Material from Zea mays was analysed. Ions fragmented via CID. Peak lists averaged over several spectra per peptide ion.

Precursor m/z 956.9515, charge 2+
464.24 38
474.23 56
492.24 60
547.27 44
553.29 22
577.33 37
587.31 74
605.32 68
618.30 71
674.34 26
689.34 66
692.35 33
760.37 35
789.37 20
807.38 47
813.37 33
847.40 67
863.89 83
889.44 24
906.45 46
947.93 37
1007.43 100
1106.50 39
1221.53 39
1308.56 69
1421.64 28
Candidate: SVTGFLSDVC[+57.0215]SAAADEVGK
Reliability: 99%
Matched intensity: 96% | Bonds covered: 12 of 18 | Order taken from the database: S1-V2, G4-F5, D15-K19
Peak labels:
464.24 38 a5
474.23 56 b5-18
492.24 60 b5
547.27 44 y5
553.29 22 ?
577.33 37 a6
587.31 74 b6-18
605.32 68 b6
618.30 71 y6
674.34 26 b7-18
689.34 66 y7
692.35 33 b7
760.37 35 y8
789.37 20 b8-18
807.38 47 b8
813.37 33 y16^2
847.40 67 y9
863.89 83 y17^2
889.44 24 ?
906.45 46 b9
947.93 37 parent-18^2
1007.43 100 y10
1106.50 39 y11
1221.53 39 y12
1308.56 69 y13
1421.64 28 y14